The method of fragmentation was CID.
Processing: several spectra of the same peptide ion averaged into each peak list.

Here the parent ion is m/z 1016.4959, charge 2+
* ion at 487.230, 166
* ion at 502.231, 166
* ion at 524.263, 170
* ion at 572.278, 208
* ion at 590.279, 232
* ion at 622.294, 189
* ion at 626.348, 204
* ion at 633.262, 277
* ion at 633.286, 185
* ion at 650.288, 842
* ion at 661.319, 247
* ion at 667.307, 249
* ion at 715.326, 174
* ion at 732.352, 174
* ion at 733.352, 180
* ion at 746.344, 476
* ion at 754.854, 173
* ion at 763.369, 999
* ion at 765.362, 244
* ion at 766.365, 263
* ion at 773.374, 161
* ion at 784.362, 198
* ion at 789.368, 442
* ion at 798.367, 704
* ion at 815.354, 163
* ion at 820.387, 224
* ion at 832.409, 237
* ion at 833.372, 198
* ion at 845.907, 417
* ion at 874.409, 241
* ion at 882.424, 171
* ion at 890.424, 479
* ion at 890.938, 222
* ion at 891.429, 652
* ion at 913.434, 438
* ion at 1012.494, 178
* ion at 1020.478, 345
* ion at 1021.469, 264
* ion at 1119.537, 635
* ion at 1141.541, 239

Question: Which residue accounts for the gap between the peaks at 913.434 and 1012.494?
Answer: Difference 99.060, in line with valine (V) (residue mass 99.068).

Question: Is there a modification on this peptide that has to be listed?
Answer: No reportable modification.

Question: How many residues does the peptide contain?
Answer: 18 residues in total.

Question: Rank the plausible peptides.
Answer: MLQNYLGAEVFQNSLAAY 0.99

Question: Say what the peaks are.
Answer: {"524.263": "y5+", "766.365": "y7+", "913.434": "y8+", "1012.494": "y9+", "1141.541": "y10+", "487.230": "b4+", "650.288": "b5+", "763.369": "b6+", "820.387": "b7+", "891.429": "b8+", "1020.478": "b9+", "1119.537": "b10+", "633.262": "b5-NH3+", "746.344": "b6-NH3+", "874.409": "b8-NH3+", "622.294": "a5+", "1021.469": "b9+ isotope"}

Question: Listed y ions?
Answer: y5, y7, y8, y9 and y10.

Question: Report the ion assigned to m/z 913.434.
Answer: What appears at m/z 913.434 is y8+, namely the last 8 residues (FQNSLAAY), charge 1+.

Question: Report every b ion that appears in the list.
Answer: b4, b5, b6, b7, b8, b9 and b10.

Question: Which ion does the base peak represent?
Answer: m/z 763.369 is assigned as b6+, that is, the first 6 residues (MLQNYL), charge 1+.